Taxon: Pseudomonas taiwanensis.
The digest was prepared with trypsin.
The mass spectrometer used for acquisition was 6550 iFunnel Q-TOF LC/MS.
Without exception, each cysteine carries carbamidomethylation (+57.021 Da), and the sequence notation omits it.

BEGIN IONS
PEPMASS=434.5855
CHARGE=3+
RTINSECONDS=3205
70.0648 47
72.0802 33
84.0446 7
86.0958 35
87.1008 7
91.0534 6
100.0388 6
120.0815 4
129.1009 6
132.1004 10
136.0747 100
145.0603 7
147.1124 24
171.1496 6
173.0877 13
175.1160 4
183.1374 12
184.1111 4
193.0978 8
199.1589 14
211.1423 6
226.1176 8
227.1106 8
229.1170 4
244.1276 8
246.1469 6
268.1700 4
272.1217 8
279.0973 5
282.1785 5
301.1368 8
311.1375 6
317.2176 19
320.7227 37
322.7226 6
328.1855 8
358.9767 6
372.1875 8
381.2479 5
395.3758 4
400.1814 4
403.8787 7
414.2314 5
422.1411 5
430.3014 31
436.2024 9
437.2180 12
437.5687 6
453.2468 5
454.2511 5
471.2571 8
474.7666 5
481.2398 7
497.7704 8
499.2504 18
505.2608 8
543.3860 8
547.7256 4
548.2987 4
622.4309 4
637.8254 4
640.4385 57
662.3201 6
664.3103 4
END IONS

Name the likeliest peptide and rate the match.
1) N[Deamidated]GVVAGYPLIGLK (prob. 0.98)

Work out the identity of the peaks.
70.06 Imm-P, 72.08 Imm-V, 86.10 Imm-L/I, 87.10 Imm-L/I iso1, 129.10 y1-18, 136.07 Imm-Y, 145.06 a2, 147.11 y1, 211.14 PL internal, 244.13 a3, 272.12 b3, 317.22 y3, 320.72 y6^2, 381.25 PLIG internal, 430.30 y4, 471.26 a6, 481.24 b6-18, 499.25 b6, 543.39 y5, 640.44 y6

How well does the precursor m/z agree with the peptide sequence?
Since the calculated m/z is 434.5870, the error works out to -3.4 ppm.